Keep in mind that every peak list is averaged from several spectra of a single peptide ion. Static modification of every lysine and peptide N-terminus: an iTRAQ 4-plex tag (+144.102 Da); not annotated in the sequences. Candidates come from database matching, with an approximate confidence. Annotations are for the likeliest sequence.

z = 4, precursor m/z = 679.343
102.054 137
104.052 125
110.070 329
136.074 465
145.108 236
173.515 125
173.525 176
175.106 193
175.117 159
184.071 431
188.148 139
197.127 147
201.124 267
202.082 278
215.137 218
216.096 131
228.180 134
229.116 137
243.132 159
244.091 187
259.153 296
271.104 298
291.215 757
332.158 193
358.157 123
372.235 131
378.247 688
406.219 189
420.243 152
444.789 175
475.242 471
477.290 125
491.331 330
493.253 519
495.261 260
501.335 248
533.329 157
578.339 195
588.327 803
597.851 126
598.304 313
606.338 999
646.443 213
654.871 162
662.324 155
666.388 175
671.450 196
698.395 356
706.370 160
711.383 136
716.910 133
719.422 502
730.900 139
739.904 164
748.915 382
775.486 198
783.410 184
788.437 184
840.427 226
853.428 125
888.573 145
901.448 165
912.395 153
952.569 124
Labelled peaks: 606.338 b4 | 588.327 b4-H2O | 291.215 y1 | 493.253 b3 | 719.422 b5 | 475.242 b3-H2O | 184.071 internal-SN-H2O | 748.915 y10²⁺ | 698.395 y9²⁺ | 259.153 b1 | 202.082 internal-SN | 201.124 internal-SL | 501.335 y6-CH4SO²⁺ | 145.108 whole tag | 215.137 internal-EL-CO | 646.443 y3-CH4SO | 775.486 y4-CH4SO | 578.339 a4 | 406.219 b2 | 244.091 internal-NE | 788.437 b6-H2O | 666.388 y9-CH4SO²⁺ | 739.904 y10-H2O²⁺ | 654.871 y8²⁺ | 243.132 internal-EL | 533.329 y6²⁺ | 420.243 y4²⁺ | 888.573 y5-CH4SO | 102.054 immonium E | 716.910 y10-CH4SO²⁺ | 216.096 internal-NE-CO | 597.851 y7²⁺ | 104.052 immonium M | 952.569 y5
Ranked matches:
1. NFSLISNS(ph)MTSNELLEM(ox)KK (low)
2. NFSLIS(ph)NSMTSNELLEM(ox)KK (low)
Too few site-determining ions to place the modification firmly.
Source protein: Multidrug resistance protein 1 (PF3D7_0523000, Q7K6A5)
Protein positions: 504-522
Species: Plasmodium falciparum

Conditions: The origin of the sample is Plasmodium falciparum. The peptide ions were fragmented by HCD.